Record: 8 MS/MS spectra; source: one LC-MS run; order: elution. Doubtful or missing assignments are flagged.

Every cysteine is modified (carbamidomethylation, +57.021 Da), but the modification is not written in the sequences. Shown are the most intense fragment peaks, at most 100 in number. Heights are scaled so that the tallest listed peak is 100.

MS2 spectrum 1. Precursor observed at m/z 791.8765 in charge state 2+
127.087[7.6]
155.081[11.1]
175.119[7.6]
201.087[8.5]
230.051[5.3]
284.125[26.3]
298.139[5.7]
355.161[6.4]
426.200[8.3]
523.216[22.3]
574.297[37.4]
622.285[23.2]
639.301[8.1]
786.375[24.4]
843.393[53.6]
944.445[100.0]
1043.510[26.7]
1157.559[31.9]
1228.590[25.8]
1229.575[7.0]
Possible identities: {"GPEAANVTGPDGENVR": "firm"}
Mods: none
Precursor mass error: +0.1 ppm
Backbone bonds with an ion: 10 of 15
Source protein: CSD domain-containing protein (cey-4, G5EDV3)
Protein positions: 153-168
Interpreted peaks:
| m/z | ion |
|---|---|
| 175.119 | y1 |
| 574.297 | y5 |
| 786.375 | y7 |
| 843.393 | y8 |
| 944.445 | y9 |
| 1043.510 | y10 |
| 1157.559 | y11 |
| 1228.590 | y12 |
| 155.081 | b2 |
| 284.125 | b3 |
| 355.161 | b4 |
| 426.200 | b5 |
| 639.301 | b7 |
| 523.216 | b6-NH3 |
| 622.285 | b7-NH3 |
| 127.087 | a2 |
| 201.087 | int. EA |
| 298.139 | int. PEA |

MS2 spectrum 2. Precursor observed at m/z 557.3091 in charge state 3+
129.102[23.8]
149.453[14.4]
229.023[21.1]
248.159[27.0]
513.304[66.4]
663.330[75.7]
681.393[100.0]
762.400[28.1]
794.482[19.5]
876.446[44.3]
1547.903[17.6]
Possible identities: {"GDLKVPAINVNDSVTK": "good"}
Mods: none
Precursor mass error: +0.5 ppm
Backbone bonds with an ion: 6 of 15
Source protein: Adenosylhomocysteinase (ahcy-1, P27604)
Protein positions: 173-188
Interpreted peaks:
| m/z | ion |
|---|---|
| 248.159 | y2 |
| 663.330 | y6 |
| 762.400 | y7 |
| 876.446 | y8 |
| 513.304 | b5 |
| 681.393 | b7 |
| 794.482 | b8 |
| 129.102 | y1-H2O |

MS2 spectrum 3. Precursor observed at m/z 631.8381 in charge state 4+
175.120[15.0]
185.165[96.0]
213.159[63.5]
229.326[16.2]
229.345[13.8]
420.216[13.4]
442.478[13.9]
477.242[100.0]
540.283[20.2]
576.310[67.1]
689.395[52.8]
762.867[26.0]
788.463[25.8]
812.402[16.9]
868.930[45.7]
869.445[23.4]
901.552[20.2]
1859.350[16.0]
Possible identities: {"VLEDSDLKKDDVHEIVLVGGSTR": "good"}
Mods: none
Precursor mass error: +2.1 ppm
Backbone bonds with an ion: 8 of 22
Source protein: Heat shock 70 kDa protein C (hsp-3, P27420)
Protein positions: 350-372
Interpreted peaks:
| m/z | ion |
|---|---|
| 175.120 | y1 |
| 420.216 | y4 |
| 477.242 | y5 |
| 576.310 | y6 |
| 689.395 | y7 |
| 788.463 | y8 |
| 901.552 | y9 |
| 213.159 | b2 |
| 812.402 | b14^2+ |
| 868.930 | b15^2+ |
| 185.165 | a2 |

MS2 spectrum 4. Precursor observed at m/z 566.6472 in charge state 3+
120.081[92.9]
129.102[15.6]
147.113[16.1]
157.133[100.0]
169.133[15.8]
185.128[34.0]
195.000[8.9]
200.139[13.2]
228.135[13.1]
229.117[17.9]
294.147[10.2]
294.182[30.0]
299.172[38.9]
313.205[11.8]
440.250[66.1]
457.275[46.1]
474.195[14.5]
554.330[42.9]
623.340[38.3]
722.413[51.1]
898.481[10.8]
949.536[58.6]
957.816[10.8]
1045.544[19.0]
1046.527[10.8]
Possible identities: {"KTLNPVFNETFIFK": "good"}
Mods: none
Precursor mass error: +0.5 ppm
Backbone bonds with an ion: 6 of 13
Source protein: Synaptotagmin-1 (snt-1, P34693)
Protein positions: 218-231
Interpreted peaks:
| m/z | ion |
|---|---|
| 147.113 | y1 |
| 294.182 | y2 |
| 898.481 | y7 |
| 1045.544 | y8 |
| 457.275 | b4 |
| 554.330 | b5 |
| 129.102 | y1-H2O |
| 440.250 | b4-NH3 |
| 200.139 | int. LN-CO |
| 228.135 | int. LN |
| 120.081 | imm(F) |
Apparently also in the isolation window: ALNLVEAYLK (2+), giving b2 185.128, b3 299.172, y5 623.340, y6 722.413, y8 949.536

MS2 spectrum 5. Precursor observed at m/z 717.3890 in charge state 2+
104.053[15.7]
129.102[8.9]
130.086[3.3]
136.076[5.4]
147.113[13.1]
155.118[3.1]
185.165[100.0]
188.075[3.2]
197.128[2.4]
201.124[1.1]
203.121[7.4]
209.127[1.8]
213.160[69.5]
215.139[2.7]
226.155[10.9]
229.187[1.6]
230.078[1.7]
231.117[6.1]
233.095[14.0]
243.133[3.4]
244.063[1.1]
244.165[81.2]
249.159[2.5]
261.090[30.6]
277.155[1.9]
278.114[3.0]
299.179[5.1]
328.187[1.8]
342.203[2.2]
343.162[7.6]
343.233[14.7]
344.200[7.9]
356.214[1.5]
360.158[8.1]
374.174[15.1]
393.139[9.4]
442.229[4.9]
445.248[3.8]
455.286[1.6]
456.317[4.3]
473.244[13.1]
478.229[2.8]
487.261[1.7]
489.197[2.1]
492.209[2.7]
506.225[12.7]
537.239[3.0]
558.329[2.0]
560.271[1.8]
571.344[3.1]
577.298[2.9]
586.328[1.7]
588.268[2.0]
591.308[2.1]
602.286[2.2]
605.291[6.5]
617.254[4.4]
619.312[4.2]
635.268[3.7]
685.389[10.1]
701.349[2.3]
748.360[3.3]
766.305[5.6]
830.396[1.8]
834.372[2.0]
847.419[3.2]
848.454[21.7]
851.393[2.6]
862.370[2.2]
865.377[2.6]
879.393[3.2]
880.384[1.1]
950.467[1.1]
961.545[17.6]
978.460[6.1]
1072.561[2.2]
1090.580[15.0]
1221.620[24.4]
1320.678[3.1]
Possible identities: {"IVMELYNDIVPK": "firm"}
Mods: none
Precursor mass error: -0.1 ppm
Backbone bonds with an ion: 11 of 11
Interpreted peaks:
| m/z | ion |
|---|---|
| 147.113 | y1 |
| 244.165 | y2 |
| 343.233 | y3 |
| 456.317 | y4 |
| 571.344 | y5 |
| 685.389 | y6 |
| 848.454 | y7 |
| 961.545 | y8 |
| 1090.580 | y9 |
| 1221.620 | y10 |
| 1320.678 | y11 |
| 213.160 | b2 |
| 344.200 | b3 |
| 473.244 | b4 |
| 586.328 | b5 |
| 978.460 | b8 |
| 129.102 | y1-H2O |
| 130.086 | y1-NH3 |
| 226.155 | y2-H2O |
| 1072.561 | y9-H2O |
| 185.165 | a2 |
| 445.248 | a4 |
| 558.329 | a5 |
| 950.467 | a8 |
| 197.128 | int. VP |
| 203.121 | int. VM-CO |
| 215.139 | int. EL-CO |
| 230.078 | int. ND |
| 231.117 | int. VM |
| 233.095 | int. ME-CO |
| 243.133 | int. EL |
| 249.159 | int. LY-CO |
| 261.090 | int. ME |
| 277.155 | int. LY |
| 278.114 | int. YN |
| 328.187 | int. DIV |
| 343.162 | int. NDI |
| 360.158 | int. VME |
| 374.174 | int. MEL |
| 393.139 | int. YND |
| 442.229 | int. NDIV |
| 506.225 | int. LYND |
| 537.239 | int. MELY |
| 104.053 | imm(M) |
| 136.076 | imm(Y) |

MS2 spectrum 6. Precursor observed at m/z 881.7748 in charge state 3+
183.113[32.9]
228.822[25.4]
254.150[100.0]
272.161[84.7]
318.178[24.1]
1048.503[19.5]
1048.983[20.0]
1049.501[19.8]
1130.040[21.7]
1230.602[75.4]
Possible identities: {"LSAIYGGTYMLDKPVDEIVMENGK": "tentative"}
Interpreted peaks:
| m/z | ion |
|---|---|
| 318.178 | y3 |
| 1230.602 | y11 |
| 1048.503 | y19^2+ |
| 1130.040 | y20^2+ |
| 272.161 | b3 |
| 183.113 | b2-H2O |
| 254.150 | b3-H2O |

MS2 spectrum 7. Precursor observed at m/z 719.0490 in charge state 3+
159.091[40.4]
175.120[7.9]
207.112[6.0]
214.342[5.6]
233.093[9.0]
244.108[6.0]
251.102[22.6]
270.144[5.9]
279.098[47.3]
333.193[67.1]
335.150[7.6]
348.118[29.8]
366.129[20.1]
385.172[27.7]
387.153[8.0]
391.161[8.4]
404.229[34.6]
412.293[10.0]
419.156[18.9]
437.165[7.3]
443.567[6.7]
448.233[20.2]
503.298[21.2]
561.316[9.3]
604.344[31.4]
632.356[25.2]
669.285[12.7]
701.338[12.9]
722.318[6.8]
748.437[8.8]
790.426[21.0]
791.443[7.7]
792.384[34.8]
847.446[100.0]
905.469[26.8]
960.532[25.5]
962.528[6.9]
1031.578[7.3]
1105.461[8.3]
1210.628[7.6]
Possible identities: {"LGKLPIVNDNGELCALLCR": "good"}
Mods: only the fixed ones
Precursor mass error: -1.7 ppm
Backbone bonds with an ion: 8 of 18
Interpreted peaks:
| m/z | ion |
|---|---|
| 175.120 | y1 |
| 335.150 | y2 |
| 448.233 | y3 |
| 561.316 | y4 |
| 632.356 | y5 |
| 792.384 | y6 |
| 905.469 | y7 |
| 412.293 | b4 |
Apparently also in the isolation window: YDSAPATDGSGTALGWTVAWK (3+), giving b2 279.098, y2 333.193, b3 366.129, y3 404.229, b4 437.165, y4 503.298, y5 604.344, y6 790.426, y7 847.446, y8 960.532

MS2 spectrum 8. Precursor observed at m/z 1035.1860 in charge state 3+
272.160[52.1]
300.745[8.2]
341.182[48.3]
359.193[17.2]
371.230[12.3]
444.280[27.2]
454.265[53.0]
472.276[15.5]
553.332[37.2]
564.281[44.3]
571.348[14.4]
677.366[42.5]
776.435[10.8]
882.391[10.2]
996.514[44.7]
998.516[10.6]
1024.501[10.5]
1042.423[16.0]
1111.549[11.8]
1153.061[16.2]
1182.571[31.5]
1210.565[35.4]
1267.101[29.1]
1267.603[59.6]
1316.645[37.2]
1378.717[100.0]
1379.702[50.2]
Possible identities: {"SLTGLVIDSGDGVTHCIPVADGYVIGSCIK": "good"}
Mods: only the fixed ones
Precursor mass error: -0.1 ppm
Backbone bonds with an ion: 12 of 29
Source protein: Actin-related protein 3 (arx-1, Q9N4I0)
Protein positions: 169-198
Interpreted peaks:
| m/z | ion |
|---|---|
| 564.281 | y5 |
| 677.366 | y6 |
| 776.435 | y7 |
| 996.514 | y9 |
| 1111.549 | y10 |
| 1182.571 | y11 |
| 1378.717 | y13 |
| 1153.061 | y22^2+ |
| 1210.565 | y23^2+ |
| 1267.101 | y24^2+ |
| 1316.645 | y25^2+ |
| 359.193 | b4 |
| 472.276 | b5 |
| 571.348 | b6 |
| 341.182 | b4-H2O |
| 454.265 | b5-H2O |
| 553.332 | b6-H2O |
| 444.280 | a5 |
| 272.160 | int. LTG |
| 371.230 | int. TGLV |
| 1267.603 | y24^2+ isotope |

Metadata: Sample from Caenorhabditis elegans. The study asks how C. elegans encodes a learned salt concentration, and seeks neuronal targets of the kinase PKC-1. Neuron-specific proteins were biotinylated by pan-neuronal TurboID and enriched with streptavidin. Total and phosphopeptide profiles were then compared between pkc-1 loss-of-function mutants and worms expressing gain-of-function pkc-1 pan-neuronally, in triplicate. The sample: material: whole animals, neuronal proteins labelled by TurboID; genotype: pkc-1(nj3) loss of function; pan-neuronal TurboID; time: young adult; extract: streptavidin-enriched proteins, total peptides. Protein digestion was performed with trypsin. Note that the data were acquired on Q Exactive HF with HCD fragmentation.